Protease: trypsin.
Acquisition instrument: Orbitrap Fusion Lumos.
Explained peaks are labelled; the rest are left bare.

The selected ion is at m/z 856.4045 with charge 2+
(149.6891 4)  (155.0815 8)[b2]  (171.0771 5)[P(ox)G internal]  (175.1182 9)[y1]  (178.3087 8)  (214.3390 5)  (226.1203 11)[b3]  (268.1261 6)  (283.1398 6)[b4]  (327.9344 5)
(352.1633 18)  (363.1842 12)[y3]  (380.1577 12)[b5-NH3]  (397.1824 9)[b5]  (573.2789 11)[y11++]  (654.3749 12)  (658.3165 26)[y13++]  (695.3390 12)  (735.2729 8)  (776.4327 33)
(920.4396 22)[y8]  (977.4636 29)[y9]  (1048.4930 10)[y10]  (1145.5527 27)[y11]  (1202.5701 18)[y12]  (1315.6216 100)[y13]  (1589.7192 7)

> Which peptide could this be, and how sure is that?
GPAGNP(ox)GPAGPQGFQGMR
Estimated confidence: 90%
Close rivals: none in contention